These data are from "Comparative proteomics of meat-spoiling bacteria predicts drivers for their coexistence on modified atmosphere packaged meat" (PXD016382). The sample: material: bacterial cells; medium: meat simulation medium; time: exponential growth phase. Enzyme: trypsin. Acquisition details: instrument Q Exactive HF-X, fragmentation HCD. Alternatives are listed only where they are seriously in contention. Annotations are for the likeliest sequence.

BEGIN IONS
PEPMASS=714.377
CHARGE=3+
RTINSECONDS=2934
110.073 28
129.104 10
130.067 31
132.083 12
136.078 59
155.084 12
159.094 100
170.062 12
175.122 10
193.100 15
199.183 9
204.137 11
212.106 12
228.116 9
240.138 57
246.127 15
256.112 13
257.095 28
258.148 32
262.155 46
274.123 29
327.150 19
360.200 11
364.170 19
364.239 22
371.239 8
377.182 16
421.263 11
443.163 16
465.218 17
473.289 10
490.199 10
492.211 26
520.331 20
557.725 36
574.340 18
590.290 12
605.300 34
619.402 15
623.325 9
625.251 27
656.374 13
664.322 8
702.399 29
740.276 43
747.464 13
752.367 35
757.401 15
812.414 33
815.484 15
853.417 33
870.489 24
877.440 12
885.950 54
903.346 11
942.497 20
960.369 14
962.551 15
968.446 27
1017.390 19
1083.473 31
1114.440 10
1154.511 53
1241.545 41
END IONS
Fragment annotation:
240.138 b3-H2O
885.950 y15++
812.414 y14++
258.148 b3
702.399 y6
110.073 Imm-H
942.497 y16++
574.340 y5
962.551 y8
815.484 y7
590.290 b11++
877.440 y15-NH3++
360.200 y3
175.122 y1
473.289 y4
Suggested sequence: GSLLFGSHDHQFIQTIANR 0.99
Modifications: none; Molecular formula: C95H145N29O28; Monoisotopic mass: 2140.0814 Da; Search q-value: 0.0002; From protein: ABC-F family ATPase (CKN69_04110, A0A2R7ZUQ6); Precursor neutral mass: 2140.109 Da; Order taken from the database: G1-L3, G6-Q11, A17-N18